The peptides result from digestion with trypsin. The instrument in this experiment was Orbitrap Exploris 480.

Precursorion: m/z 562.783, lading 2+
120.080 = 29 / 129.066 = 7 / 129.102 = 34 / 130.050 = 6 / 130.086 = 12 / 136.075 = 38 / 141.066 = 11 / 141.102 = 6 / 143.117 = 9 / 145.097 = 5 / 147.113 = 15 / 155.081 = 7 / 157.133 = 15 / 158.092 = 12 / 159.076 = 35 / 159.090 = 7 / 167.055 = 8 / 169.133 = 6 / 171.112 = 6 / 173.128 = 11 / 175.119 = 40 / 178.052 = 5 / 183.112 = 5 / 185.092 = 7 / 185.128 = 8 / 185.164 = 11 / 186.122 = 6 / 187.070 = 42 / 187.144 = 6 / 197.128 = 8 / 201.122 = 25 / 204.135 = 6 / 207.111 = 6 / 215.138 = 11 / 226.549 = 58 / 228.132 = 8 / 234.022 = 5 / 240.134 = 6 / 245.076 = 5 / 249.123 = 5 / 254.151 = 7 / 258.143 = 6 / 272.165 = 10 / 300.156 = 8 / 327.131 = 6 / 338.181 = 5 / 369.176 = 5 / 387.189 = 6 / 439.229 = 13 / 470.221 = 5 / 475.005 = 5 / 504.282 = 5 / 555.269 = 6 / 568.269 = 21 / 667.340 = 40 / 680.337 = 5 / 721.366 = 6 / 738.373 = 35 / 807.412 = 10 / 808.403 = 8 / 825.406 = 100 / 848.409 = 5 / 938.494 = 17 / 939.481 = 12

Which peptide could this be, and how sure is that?
GEISAVETYR
Certainty: high

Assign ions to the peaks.
- imm Y, 136.075
- internal-AV-CO, 143.117
- y1-NH3, 158.092
- a2, 159.076
- internal-AV, 171.112
- internal-IS-CO, 173.128
- y1, 175.119
- internal-IS-H2O, 183.112
- b2, 187.070
- internal-IS, 201.122
- internal-SAV-H2O, 240.134
- internal-SAV, 258.143
- a3, 272.165
- b3, 300.156
- y2, 338.181
- b4-H2O, 369.176
- b4, 387.189
- y3, 439.229
- y4, 568.269
- y5, 667.340
- y6, 738.373
- y7-H2O, 807.412
- y7, 825.406
- y8, 938.494

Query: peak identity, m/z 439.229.
What appears at m/z 439.229 is y3, namely the last 3 residues (TYR), charge 1+.